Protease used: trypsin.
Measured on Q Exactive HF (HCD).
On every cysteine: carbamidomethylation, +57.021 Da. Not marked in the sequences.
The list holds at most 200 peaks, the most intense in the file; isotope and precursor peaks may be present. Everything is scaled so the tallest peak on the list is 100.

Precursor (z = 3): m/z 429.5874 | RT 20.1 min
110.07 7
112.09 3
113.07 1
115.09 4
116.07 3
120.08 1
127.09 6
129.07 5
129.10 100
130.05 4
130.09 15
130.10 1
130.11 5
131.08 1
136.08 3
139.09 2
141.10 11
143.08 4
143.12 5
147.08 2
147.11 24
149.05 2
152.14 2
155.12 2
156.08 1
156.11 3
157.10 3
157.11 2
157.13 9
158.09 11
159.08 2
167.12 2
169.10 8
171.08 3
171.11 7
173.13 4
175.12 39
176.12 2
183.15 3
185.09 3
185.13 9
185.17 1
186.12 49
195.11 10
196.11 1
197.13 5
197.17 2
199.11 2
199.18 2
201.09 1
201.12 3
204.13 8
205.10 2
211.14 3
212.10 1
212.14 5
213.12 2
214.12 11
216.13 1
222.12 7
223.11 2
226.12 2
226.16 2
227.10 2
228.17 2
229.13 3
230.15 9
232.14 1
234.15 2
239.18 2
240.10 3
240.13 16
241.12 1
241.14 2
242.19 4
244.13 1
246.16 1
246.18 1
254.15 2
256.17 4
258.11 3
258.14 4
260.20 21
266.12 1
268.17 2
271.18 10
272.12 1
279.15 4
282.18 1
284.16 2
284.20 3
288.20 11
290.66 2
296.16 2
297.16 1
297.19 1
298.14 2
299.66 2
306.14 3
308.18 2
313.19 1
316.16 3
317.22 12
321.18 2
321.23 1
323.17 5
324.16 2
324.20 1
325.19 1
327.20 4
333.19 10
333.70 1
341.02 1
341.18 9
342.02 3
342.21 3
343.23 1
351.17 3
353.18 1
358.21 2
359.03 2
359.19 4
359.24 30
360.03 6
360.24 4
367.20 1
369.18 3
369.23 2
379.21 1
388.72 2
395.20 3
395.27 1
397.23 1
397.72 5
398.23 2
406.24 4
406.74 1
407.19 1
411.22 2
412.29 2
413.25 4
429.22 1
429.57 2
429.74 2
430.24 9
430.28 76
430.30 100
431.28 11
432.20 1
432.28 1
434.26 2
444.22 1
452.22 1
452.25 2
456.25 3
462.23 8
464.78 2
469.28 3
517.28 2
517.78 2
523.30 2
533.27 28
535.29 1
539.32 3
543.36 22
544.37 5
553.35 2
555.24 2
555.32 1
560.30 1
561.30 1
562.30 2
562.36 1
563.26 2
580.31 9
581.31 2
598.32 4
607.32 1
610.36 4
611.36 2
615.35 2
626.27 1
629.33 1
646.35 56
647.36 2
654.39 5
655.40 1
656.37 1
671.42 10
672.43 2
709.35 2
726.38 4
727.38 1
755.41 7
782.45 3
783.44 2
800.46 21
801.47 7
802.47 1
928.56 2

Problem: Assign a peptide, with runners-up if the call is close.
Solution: EKTKEQLAALR
Certainty: 0.99

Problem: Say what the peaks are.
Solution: 175.12 -> y1; 288.20 -> y2; 359.24 -> y3; 543.36 -> y5; 671.42 -> y6; 800.46 -> y7; 928.56 -> y8; 464.78 -> y8²⁺; 258.14 -> b2; 359.19 -> b3; 157.11 -> y1-H2O; 158.09 -> y1-NH3; 271.18 -> y2-NH3; 342.21 -> y3-NH3; 413.25 -> y4-NH3; 654.39 -> y6-NH3; 782.45 -> y7-H2O; 783.44 -> y7-NH3; 240.13 -> b2-H2O; 241.12 -> b2-NH3; 341.18 -> b3-H2O; 469.28 -> b4-H2O; 598.32 -> b5-H2O; 299.66 -> b5-H2O²⁺; 726.38 -> b6-H2O; 230.15 -> a2; 256.17 -> int LAA; 313.19 -> int QLA; 112.09 -> immonium R-NH3; 176.12 -> y1 isotope; 241.14 -> b2-H2O isotope; 360.24 -> y3 isotope; 544.37 -> y5 isotope; 655.40 -> y6-NH3 isotope; 672.43 -> y6 isotope; 727.38 -> b6-H2O isotope; 801.47 -> y7 isotope; 802.47 -> y7 2nd isotope

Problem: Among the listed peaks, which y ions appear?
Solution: y1, y2, y3, y5, y6, y7 and y8.

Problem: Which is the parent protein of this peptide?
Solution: ATPase inhibitor, mitochondrial (Atp5if1, O35143), residues 61 to 71.

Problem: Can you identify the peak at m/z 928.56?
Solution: The annotation at m/z 928.56 is y8, which stands for the last 8 residues (KEQLAALR), charge 1+.